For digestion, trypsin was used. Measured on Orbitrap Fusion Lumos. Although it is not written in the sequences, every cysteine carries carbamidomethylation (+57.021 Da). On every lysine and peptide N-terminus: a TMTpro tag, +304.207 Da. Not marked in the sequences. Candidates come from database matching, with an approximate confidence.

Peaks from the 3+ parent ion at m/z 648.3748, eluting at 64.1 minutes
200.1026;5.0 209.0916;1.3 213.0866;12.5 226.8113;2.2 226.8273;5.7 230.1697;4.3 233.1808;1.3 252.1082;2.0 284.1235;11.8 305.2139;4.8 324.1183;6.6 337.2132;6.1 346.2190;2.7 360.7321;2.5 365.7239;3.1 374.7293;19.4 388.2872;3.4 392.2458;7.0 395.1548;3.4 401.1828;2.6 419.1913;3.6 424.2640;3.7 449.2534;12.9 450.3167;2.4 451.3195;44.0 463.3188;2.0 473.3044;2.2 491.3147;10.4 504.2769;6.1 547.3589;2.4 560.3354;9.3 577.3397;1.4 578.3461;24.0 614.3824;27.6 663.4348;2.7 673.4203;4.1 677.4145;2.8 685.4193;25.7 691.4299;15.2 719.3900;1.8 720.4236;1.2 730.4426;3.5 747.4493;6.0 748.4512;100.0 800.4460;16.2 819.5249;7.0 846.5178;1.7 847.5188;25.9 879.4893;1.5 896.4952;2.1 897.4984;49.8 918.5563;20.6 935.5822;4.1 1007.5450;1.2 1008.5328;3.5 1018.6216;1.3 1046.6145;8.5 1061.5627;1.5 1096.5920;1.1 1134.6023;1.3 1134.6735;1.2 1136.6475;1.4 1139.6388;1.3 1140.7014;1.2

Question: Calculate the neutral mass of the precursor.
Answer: 1942.103 Da, calculated as (m/z − 1.00728) × 3.

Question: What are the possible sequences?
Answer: SVSLGVAQPDAYK
Confidence: near certain
Competing matches: none found

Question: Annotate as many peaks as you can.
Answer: 200.1026 AQ internal; 213.0866 PD internal; 284.1235 PDA internal; 305.2139 tag ion; 392.2458 b1+; 449.2534 y5++; 451.3195 y1+; 463.3188 a2+; 473.3044 b2-H2O+; 491.3147 b2+; 504.2769 y6-H2O++; 560.3354 b3-H2O+; 578.3461 b3+; 614.3824 y2+; 663.4348 a4+; 673.4203 b4-H2O+; 685.4193 y3+; 691.4299 b4+; 730.4426 b5-H2O+; 748.4512 b5+; 800.4460 y4+; 819.5249 a6+; 847.5188 b6+; 879.4893 y5-H2O+; 897.4984 y5+; 918.5563 b7+; 1007.5450 y6-H2O+; 1008.5328 y6-NH3+; 1018.6216 a8+; 1046.6145 b8+; 1096.5920 y7+

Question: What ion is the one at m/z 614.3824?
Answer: The signal at m/z 614.3824 corresponds to y2+, namely the last 2 residues (YK), charge 1+.

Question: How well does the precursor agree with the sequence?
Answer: The m/z should be 648.3746 in theory, so the error is +0.3 ppm.